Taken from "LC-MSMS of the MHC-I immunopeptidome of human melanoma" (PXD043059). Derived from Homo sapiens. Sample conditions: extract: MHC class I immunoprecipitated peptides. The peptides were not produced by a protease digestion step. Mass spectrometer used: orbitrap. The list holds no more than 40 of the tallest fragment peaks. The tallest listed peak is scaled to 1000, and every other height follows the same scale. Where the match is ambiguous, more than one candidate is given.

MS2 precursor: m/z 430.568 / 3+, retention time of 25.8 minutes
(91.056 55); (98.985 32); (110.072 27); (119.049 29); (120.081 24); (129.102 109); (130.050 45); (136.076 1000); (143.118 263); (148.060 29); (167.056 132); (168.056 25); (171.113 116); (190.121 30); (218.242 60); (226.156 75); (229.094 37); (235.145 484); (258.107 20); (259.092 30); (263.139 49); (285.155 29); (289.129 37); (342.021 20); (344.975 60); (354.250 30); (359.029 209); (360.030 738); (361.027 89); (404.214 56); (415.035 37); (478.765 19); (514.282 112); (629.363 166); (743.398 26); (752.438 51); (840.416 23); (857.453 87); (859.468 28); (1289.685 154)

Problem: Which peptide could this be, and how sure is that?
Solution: YVAVNNPKKQE (secure, 99%)

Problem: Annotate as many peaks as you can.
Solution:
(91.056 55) n/a; (98.985 32) n/a; (110.072 27) n/a; (119.049 29) n/a; (120.081 24) n/a; (129.102 109) n/a; (130.050 45) y1-H2O; (136.076 1000) Y immonium; (143.118 263) internal-VA-CO; (148.060 29) y1; (167.056 132) n/a; (168.056 25) n/a; (171.113 116) internal-VA; (190.121 30) n/a; (218.242 60) n/a; (226.156 75) internal-PK; (229.094 37) internal-NN; (235.145 484) a2; (258.107 20) y2-H2O; (259.092 30) y2-NH3; (263.139 49) b2; (285.155 29) internal-AVN; (289.129 37) n/a; (342.021 20) n/a; (344.975 60) n/a; (354.250 30) internal-PKK; (359.029 209) n/a; (360.030 738) n/a; (361.027 89) n/a; (404.214 56) y3; (415.035 37) n/a; (478.765 19) y8 2+; (514.282 112) y9 2+; (629.363 166) y5; (743.398 26) y6; (752.438 51) n/a; (840.416 23) y7-NH3; (857.453 87) y7; (859.468 28) n/a; (1289.685 154) precursor

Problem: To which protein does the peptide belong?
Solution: Dolichyl-diphosphooligosaccharide--protein glycosyltransferase subunit 4 (OST4, P0C6T2), residues 27 to 37.

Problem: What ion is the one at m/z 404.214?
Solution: Ion y3 is the peak at m/z 404.214: the last 3 residues (KQE), charge 1+.